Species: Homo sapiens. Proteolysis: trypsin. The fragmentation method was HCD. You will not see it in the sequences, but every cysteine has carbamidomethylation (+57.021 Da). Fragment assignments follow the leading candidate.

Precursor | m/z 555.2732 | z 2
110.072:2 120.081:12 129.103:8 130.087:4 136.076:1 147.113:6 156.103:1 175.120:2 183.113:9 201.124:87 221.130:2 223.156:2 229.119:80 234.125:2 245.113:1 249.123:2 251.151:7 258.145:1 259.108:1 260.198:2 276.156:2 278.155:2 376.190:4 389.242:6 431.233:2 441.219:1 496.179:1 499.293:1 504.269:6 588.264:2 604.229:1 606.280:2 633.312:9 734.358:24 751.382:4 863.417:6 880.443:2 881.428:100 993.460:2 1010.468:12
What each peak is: y1 +K at 147.113; y2 +Q[Deamidated] at 276.156; y3 +L at 389.242; y4 +D at 504.269; y5 +E at 633.312; y6 +T at 734.358; y7 +F at 881.428; y7++ at 441.219; y8 +E at 1010.468; b2 +VE at 229.119; b3 +F at 376.190; b5 +TE at 606.280; y1-H2O at 129.103; y1-NH3 at 130.087; y2-H2O at 258.145; y7-H2O at 863.417; b5-H2O at 588.264; a2 at 201.124; internal FT-CO at 221.130; internal FT at 249.123; F immonium at 120.081
Assignment: VEFTEDLQ[Deamidated]K (prob. 0.99)
Modifications: deamidation on Q8
Formula: C49H76N10O19
Calculated mass: 1108.5288 Da
Mass error: +2.7 ppm
Share of listed intensity explained: 89%
Protein match: Unconventional prefoldin RPB5 interactor 1 (URI1, O94763)
Protein's organism: Homo sapiens
Measured neutral mass: 1108.532 Da